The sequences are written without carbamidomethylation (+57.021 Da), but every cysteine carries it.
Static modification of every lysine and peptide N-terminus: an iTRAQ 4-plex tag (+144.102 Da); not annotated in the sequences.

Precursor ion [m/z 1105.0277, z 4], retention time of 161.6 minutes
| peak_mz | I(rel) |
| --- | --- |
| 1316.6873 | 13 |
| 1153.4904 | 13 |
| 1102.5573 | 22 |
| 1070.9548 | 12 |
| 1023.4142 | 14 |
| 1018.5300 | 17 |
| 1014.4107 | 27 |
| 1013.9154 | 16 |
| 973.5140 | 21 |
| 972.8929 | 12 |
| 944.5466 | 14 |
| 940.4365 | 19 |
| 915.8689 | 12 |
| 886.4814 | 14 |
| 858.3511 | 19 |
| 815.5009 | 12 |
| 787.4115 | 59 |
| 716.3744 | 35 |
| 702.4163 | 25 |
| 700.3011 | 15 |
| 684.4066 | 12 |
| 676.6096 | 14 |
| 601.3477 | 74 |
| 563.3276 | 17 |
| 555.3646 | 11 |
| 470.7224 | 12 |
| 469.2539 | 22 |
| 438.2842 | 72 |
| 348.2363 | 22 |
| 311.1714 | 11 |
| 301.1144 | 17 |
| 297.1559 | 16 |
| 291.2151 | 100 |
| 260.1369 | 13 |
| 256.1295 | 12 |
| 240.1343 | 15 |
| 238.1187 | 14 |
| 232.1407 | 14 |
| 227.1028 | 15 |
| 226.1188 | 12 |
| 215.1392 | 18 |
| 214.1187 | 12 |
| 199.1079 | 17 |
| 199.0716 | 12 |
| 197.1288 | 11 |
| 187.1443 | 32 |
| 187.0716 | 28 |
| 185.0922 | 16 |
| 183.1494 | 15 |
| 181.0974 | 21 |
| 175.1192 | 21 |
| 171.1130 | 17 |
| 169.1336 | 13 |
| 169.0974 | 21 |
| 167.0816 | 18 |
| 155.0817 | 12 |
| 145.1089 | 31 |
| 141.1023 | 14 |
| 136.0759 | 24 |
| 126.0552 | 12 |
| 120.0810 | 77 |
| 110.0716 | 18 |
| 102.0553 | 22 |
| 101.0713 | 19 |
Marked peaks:
101.0713: Q immonium
102.0553: E immonium
110.0716: H immonium
120.0810: F immonium
136.0759: Y immonium
145.1089: whole tag
171.1130: GL internal
187.0716: GE internal
187.1443: TI-CO internal
197.1288: TI-H2O internal
214.1187: NV internal
215.1392: TI internal
232.1407: a1
260.1369: b1
291.2151: y1
301.1144: GEN internal
438.2842: y2
470.7224: b7++
601.3477: y3
700.3011: b11++
716.3744: y4
787.4115: y5
858.3511: b14++
886.4814: y6
940.4365: b7
973.5140: y7
1013.9154: b17-H2O++
1014.4107: b17-NH3++
1070.9548: b18-NH3++
1102.5573: y8
1316.6873: y10
Possible sequences:
* DQGSRHDSEQDNSDNNTIFVQGLGENVTIESVADYFK (90%)
Molecular formula: C181[13C]6H286N52[15N]2O70
Theoretical neutral mass: 4416.0622 Da
Explained intensity: 64%
Bonds covered: 13 of 36
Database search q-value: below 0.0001
Measured neutral mass: 4416.082 Da
Order not shown by the fragments: Q2-D7, S8-D11, N12-D14, N15-V27, T28-I29

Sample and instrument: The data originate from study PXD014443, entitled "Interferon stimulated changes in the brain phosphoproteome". Sample origin: Mus musculus. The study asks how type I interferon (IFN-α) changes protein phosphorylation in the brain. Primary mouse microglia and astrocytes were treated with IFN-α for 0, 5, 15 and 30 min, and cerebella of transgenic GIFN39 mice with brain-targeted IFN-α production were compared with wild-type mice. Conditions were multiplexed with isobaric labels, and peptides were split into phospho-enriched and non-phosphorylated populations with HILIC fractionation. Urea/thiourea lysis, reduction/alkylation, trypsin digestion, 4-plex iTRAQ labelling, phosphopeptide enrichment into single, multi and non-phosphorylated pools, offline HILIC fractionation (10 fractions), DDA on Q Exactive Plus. Recorded for this sample: material: primary astrocytes; extract: singly phosphorylated peptides; fraction: 2. Protease for the digest: trypsin.